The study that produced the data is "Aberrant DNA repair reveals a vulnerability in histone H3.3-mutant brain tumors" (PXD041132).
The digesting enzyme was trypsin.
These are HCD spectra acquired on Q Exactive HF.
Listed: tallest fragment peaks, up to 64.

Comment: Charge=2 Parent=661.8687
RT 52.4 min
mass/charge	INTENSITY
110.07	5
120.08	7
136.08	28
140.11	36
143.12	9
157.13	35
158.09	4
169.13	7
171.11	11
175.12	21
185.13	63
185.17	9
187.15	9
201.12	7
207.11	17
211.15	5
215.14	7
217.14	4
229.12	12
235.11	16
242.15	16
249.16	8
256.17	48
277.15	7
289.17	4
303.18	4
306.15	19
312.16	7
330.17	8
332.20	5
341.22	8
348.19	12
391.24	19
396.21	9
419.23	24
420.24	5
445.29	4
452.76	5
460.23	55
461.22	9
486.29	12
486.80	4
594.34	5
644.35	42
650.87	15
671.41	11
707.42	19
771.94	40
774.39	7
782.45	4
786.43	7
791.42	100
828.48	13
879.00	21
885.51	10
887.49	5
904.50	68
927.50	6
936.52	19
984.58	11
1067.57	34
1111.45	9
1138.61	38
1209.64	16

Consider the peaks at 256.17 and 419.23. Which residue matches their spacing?
The gap comes to 163.06. The residue that fits is tyrosine (Y), residue mass 163.06.

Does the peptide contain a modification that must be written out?
Yes, it has propionylation on K7.

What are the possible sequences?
{"IAAYLFK(+56.03)GNNR": "90%"}

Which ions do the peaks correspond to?
120.08 = F immonium; 136.08 = Y immonium; 157.13 = a2; 158.09 = y1-17; 175.12 = y1; 185.13 = b2; 207.11 = internal AY-28; 235.11 = internal AY; 242.15 = internal K(+56.03)G; 249.16 = internal YL-28; 256.17 = b3; 277.15 = internal YL; 289.17 = y2; 306.15 = internal AAY; 348.19 = internal AYL; 391.24 = a4; 396.21 = y6^2; 419.23 = b4; 452.76 = y7^2; 460.23 = y4; 644.35 = y5; 774.39 = y6-17; 791.42 = y6; 904.50 = y7; 1067.57 = y8; 1138.61 = y9; 1209.64 = y10